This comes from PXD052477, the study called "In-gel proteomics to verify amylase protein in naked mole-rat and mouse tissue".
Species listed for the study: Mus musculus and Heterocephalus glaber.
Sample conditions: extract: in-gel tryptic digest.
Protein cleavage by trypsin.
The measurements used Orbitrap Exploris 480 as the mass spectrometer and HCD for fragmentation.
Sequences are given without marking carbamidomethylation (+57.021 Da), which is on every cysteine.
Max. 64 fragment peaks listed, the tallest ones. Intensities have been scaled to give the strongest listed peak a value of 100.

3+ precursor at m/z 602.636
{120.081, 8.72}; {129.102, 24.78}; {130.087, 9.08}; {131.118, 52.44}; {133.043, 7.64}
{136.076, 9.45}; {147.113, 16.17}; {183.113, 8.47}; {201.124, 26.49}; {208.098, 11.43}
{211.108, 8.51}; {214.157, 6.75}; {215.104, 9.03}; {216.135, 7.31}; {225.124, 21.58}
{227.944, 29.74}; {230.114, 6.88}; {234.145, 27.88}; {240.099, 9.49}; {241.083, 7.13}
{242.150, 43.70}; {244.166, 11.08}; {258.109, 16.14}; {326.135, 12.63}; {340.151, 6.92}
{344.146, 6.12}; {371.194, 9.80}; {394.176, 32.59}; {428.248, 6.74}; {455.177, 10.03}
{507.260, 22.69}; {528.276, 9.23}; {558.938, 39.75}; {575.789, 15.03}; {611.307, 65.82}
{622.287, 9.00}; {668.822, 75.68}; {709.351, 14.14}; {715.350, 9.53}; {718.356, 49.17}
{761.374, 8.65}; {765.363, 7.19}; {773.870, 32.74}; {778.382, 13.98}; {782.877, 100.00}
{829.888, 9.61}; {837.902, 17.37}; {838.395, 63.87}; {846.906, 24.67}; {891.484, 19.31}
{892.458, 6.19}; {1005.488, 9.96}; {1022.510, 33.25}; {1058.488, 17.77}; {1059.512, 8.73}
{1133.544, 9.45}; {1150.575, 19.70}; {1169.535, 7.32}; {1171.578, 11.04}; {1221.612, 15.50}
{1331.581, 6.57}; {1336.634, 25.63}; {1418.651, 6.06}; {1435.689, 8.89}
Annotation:
ion	m/z
y1 +K	147.11
y2 +S	234.15
y3 +C	394.18
y4 +I	507.26
y5 +D	622.29
y6 +R	778.38
y8 +ML	1022.51
y9 +Q	1150.58
y9(2+)	575.79
y10 +A	1221.61
y10(2+)	611.31
y11 +D	1336.63
y11(2+)	668.82
y12(2+) +V	718.36
y13(2+) +E	782.88
y14(2+) +Q	846.91
b2 +IQ	242.15
b3 +E	371.19
y1-18	129.10
y1-17	130.09
y2-18	216.14
y8-17	1005.49
y9-17	1133.54
y12-18(2+)	709.35
y13-18(2+)	773.87
y14-18(2+)	837.90
y14-17(2+)	838.40
b2-17	225.12
a2	214.16
internal VD	215.10
internal QE-28	230.11
internal QE-18	240.10
internal QE	258.11
internal EVD-18	326.14
internal EVD	344.15
imm C(cam)	133.04
Likeliest peptide: IQEVDAQMLRDICSK, confident, 99%
PTMs: only the fixed ones
Chemical formula: C74H128N22O26S2
Cleavages seen: 13 of 14
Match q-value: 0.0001
Protein match: Cytochrome b-c1 complex subunit 1, mitochondrial (Uqcrc1, Q9CZ13)
Position in protein: 433-447
Protein's organism: Mus musculus
Order taken from the database: M8-L9